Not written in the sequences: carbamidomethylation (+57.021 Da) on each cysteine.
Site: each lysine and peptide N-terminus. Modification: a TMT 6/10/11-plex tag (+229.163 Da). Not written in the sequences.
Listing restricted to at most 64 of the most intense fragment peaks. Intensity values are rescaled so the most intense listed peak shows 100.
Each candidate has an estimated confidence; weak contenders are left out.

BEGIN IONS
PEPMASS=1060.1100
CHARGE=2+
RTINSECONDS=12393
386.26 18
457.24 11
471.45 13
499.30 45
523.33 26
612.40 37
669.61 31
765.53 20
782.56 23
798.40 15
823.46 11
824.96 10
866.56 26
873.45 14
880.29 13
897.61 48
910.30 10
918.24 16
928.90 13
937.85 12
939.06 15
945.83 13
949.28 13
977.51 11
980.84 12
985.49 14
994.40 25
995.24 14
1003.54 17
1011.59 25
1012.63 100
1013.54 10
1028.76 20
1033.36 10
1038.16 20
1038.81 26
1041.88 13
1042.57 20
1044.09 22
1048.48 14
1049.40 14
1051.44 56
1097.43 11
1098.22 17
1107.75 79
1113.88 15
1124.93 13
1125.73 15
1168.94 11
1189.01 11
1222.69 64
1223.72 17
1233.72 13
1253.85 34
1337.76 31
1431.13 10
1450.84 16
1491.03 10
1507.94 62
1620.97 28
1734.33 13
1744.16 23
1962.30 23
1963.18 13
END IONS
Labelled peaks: 523.33 [y2 +FK], 765.53 [y4 +NQ], 866.56 [y5 +T], 1107.75 [y7 +LQ], 1222.69 [y8 +D], 1337.76 [y9 +D], 1450.84 [y10 +I], 1507.94 [y11 +G], 1620.97 [y12 +L], 386.26 [b2 +GV], 499.30 [b3 +L], 612.40 [b4 +L], 782.56 [b6 +GI], 897.61 [b7 +D], 1012.63 [b8 +D], 1125.73 [b9 +L], 1253.85 [b10 +Q], 1744.16 [b14], 977.51 [y6-NH3], 471.45 [a3], 669.61 [b5 or y9^2], 1051.44 [p-H2O^2], 1013.54 [b8 13C], 1223.72 [y8 13C]
Sequence: GVLLGIDDLQTNQFK
Confidence: 99%
Alternative assignments: none
Mass error: -1.7 ppm
Backbone bonds with an ion: 12 of 14
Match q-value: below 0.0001
Organism: Rattus norvegicus

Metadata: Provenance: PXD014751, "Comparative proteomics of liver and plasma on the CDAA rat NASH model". Derived from Rattus norvegicus. Recorded for this sample: strain: Han Wistar (RjHan:WI); time: 12 weeks on diet; diet: CDAA and CSAA animals mixed in one TMT plex. Digestion enzyme: trypsin. Precursors were fragmented using CID; instrument: Orbitrap Fusion Lumos. Fragment tolerance: 0.5 m/z.